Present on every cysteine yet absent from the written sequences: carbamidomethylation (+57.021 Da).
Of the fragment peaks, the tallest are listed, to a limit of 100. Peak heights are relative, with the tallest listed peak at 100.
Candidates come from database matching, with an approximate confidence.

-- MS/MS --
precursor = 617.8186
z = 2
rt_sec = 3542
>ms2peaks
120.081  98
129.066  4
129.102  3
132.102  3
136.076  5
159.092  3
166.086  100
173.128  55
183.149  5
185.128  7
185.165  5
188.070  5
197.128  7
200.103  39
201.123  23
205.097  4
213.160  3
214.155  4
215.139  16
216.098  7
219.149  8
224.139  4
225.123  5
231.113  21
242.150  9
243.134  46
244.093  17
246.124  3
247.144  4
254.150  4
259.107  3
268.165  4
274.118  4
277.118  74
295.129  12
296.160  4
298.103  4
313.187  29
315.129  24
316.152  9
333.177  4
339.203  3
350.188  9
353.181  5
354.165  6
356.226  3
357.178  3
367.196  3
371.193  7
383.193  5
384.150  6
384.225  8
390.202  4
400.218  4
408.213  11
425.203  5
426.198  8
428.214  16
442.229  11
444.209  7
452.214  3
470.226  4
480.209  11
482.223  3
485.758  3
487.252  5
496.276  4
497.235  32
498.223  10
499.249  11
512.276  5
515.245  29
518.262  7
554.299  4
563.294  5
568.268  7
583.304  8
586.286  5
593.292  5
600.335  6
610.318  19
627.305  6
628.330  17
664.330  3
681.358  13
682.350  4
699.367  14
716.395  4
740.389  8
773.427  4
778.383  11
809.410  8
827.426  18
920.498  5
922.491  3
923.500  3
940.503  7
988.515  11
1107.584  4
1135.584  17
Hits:
#1 SIDQALAQLEF, 0.99
Modifications: none | Elemental formula: C55H87N13O19 | Precursor mass error: -1.2 ppm | Explained intensity: 73% | Bonds covered: 9 of 10 | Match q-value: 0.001 | Protein match: Large ribosomal subunit protein uL22m (MRPL22, Q9NWU5) | Location: 92-102
Fragment assignments: 166.086 -> y1 | 120.081 -> imm F | 277.118 -> y2-H2O | 173.128 -> a2 | 243.134 -> int. LE | 200.103 -> int. QA | 497.235 -> b5-H2O | 313.187 -> int. QAL | 515.245 -> b5 | 315.129 -> int. DQA | 201.123 -> b2 | 610.318 -> b6-H2O | 827.426 -> b8 | 628.330 -> b6 | 244.093 -> int. DQ | 215.139 -> int. LE-CO | 428.214 -> int. IDQA | 699.367 -> b7 | 681.358 -> b7-H2O | 295.129 -> y2 | 442.229 -> int. AQLE | 408.213 -> y3 | 498.223 -> b5-NH3 | 316.152 -> b3 | 242.150 -> int. QL | 384.225 -> int. QALA | 809.410 -> b8-H2O | 426.198 -> b4-H2O | 940.503 -> b9 | 216.098 -> int. DQ-CO | 185.128 -> int. AL | 518.262 -> y4-H2O | 371.193 -> int. QLE | 444.209 -> b4 | 600.335 -> a6 | 487.252 -> a5 | 225.123 -> int. LE-H2O | 353.181 -> int. QLE-H2O | 214.155 -> int. QL-CO | 390.202 -> y3-H2O | 357.178 -> int. IDQ | 923.500 -> b9-H2O+i | 922.491 -> b9-H2O

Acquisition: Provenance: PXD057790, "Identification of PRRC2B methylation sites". Sample origin: Homo sapiens. Protease for the digest: chymotrypsin. Acquisition: HCD on Q Exactive.